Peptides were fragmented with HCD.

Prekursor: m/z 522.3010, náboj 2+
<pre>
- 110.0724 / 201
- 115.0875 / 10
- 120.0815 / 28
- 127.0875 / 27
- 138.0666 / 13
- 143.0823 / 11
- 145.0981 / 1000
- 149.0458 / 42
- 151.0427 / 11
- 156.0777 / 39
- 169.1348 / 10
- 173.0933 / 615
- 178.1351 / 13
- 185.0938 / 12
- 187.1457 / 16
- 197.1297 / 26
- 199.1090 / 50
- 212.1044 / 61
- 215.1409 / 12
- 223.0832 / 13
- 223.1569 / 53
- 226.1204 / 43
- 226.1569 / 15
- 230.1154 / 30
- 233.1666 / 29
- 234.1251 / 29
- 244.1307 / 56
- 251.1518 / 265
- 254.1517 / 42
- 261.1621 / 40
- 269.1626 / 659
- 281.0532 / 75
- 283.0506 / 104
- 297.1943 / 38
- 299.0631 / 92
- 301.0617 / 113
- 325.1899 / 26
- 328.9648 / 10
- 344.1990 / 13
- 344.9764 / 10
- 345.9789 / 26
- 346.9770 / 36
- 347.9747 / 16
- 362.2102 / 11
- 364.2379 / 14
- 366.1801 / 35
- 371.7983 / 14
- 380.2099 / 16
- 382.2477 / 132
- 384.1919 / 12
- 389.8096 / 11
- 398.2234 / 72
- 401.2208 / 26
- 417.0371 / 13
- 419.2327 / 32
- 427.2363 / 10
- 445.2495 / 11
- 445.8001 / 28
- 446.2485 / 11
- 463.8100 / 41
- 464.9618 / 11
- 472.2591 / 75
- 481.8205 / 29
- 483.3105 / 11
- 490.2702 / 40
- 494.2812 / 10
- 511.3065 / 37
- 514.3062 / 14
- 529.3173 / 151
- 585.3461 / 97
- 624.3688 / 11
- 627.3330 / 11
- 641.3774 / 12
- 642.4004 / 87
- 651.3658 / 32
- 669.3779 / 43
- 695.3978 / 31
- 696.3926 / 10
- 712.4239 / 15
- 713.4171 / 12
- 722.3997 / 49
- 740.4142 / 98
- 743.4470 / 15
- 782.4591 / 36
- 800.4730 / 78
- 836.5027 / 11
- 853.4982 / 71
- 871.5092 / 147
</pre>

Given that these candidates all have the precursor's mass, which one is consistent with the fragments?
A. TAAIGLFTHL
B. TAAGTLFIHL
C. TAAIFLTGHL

Candidate B: TAAGTLFIHL. Looking at matched b and y ions, we get 6 for A, 9 for B and 7 for C.

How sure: 99%
Annotated peaks:
ion	m/z
y2	269.1626
y3	382.2477
y4	529.3173
y5	642.4004
y6	743.4470
y7	800.4730
y8	871.5092
b2	173.0933
b3	244.1307
y2-H2O	251.1518
y3-H2O	364.2379
y4-H2O	511.3065
y7-H2O	782.4591
y8-H2O	853.4982
b3-H2O	226.1204
b5-H2O	384.1919
a2	145.0981
int AA-CO	115.0875
int AA	143.0823
int TL-CO	187.1457
int TL-H2O	197.1297
int AGT-H2O	212.1044
int TL	215.1409
int AGT	230.1154
int LF-CO	233.1666
int LF	261.1621
int TLF-H2O	344.1990
int TLF	362.2102
int FIH	398.2234
int GTLF	419.2327
H immonium	110.0724
F immonium	120.0815